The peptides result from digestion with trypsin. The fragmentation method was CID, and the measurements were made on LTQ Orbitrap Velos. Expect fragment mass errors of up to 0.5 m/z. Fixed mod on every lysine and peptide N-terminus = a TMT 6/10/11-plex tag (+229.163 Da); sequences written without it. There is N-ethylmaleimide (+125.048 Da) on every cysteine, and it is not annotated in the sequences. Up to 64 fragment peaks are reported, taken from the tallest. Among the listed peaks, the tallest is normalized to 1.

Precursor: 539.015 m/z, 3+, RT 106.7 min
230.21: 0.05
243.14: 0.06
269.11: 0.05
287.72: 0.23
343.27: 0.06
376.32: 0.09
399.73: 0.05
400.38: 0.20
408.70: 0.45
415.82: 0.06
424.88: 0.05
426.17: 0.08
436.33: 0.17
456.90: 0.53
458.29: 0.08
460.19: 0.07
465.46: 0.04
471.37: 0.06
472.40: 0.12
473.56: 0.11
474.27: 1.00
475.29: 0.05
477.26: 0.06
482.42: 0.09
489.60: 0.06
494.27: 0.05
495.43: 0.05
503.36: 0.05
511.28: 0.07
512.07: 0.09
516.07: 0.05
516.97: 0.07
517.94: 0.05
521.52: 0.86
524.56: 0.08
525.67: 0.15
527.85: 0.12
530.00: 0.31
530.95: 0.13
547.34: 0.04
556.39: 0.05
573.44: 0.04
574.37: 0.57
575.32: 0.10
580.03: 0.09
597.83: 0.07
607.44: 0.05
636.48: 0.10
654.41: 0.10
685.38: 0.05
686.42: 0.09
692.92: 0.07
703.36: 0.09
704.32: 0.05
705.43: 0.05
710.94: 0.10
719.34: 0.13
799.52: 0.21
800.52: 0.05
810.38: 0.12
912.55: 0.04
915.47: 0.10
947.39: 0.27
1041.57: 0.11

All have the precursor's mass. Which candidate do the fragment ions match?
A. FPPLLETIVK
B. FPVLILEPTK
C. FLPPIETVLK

Choice B (FPVLILEPTK).

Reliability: confident
Identified fragments: 376.32 (y1); 477.26 (y2); 574.37 (y3); 703.36 (y4); 408.70 (y5(2+)); 465.46 (y6(2+)); 474.27 (b2); 573.44 (b3); 686.42 (b4); 799.52 (b5); 912.55 (b6); 456.90 (b6(2+)); 1041.57 (b7); 521.52 (b7(2+)); 685.38 (y4-H2O); 475.29 (b2 iso1); 575.32 (y3 iso1); 704.32 (y4 iso1); 800.52 (b5 iso1)